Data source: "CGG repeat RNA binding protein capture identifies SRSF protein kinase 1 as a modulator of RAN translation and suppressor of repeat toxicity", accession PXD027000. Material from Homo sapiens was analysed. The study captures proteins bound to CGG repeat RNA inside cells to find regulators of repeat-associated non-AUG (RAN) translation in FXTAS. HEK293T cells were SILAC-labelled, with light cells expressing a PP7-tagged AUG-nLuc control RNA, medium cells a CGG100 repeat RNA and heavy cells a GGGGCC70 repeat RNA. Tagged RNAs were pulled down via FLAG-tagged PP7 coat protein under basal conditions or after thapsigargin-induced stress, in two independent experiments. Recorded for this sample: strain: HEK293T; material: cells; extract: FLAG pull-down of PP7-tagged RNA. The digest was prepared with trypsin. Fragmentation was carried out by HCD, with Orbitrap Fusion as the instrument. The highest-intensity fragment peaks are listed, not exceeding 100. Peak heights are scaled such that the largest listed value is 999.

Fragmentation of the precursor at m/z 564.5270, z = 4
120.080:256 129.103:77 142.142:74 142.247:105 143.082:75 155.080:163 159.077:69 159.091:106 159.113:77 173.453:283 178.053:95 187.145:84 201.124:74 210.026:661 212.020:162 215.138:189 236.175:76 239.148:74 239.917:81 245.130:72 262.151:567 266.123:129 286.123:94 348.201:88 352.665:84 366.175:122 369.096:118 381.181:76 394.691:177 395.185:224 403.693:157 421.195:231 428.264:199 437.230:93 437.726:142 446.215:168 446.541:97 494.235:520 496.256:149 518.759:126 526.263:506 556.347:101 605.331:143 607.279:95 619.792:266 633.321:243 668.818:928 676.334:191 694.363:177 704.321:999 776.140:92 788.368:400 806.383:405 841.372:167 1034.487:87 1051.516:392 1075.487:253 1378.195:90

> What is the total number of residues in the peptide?
20 residues long.

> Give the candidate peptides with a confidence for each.
DLHQPNTIPGMPLHPETDSR [0.99]

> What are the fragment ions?
262.151 (y2); 704.321 (y6); 352.665 (y6++); 841.372 (y7); 421.195 (y7++); 1051.516 (y9); 526.263 (y9++); 668.818 (y12++); 446.215 (y12+++); 676.334 (y18+++); 366.175 (b3); 494.235 (b4); 806.383 (b7); 403.693 (b7++); 1034.487 (y9-NH3); 788.368 (b7-H2O); 394.691 (b7-H2O++); 395.185 (b7-NH3++); 201.124 (a2); 155.080 (int. PG); 187.145 (int. TI-CO); 215.138 (int. TI); 266.123 (int. HQ); 286.123 (int. PGM); 348.201 (int. PLH); 496.256 (int. PGMPL); 633.321 (int. PGMPLH)

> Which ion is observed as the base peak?
Ion: y6. m/z: 704.321. Corresponds to the last 6 residues (PETDSR), charge 1+.

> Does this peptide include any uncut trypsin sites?
No, none.

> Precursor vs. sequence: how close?
The calculated m/z equals 564.5273; accordingly, the error equals -0.5 ppm.